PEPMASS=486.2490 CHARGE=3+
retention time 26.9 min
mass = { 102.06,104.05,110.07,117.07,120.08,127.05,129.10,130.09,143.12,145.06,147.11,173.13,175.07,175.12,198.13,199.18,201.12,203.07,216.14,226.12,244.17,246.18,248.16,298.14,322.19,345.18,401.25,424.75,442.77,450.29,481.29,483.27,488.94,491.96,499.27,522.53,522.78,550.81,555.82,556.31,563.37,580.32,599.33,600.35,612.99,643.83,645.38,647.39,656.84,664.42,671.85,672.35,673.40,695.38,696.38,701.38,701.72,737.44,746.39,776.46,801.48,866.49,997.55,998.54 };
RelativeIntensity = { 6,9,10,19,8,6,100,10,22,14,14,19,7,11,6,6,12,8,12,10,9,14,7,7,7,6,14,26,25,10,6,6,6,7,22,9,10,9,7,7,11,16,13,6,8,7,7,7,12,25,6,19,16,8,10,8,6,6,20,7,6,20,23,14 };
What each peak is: y1 +R at 175.12, y2 +F at 322.19, y3 +K at 450.29, y4 +L at 563.37, y5 +T at 664.42, y7 +M(+15.99)W at 997.55, y7^2 at 499.27, y8^2 +I at 555.82, y9^2 +S at 599.33, y10^2 +D at 656.84, b2 +GS at 145.06, y5-NH3 at 647.39, b2-H2O at 127.05, a2 at 117.07, imm(M) at 104.05, imm(F) at 120.08
Interpretation: GSDSIM(+15.99)WTLKFR (80%) / GSDSIMW(+15.99)TLKFR (15%)
Protein's organism: Acididesulfobacillus acetoxydans
Measured neutral mass: 1455.725 Da

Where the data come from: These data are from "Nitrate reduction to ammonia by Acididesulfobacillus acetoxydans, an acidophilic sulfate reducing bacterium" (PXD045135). Sample from Acididesulfobacillus acetoxydans. Sample conditions: strain: DSM 29876; material: cells; medium: anoxic basal medium with glycerol and yeast extract; time: mid-exponential phase; treatment: sulfate as electron acceptor (20 mM sulfate). enzyme=trypsin. Instrument: Orbitrap Exploris 480, HCD.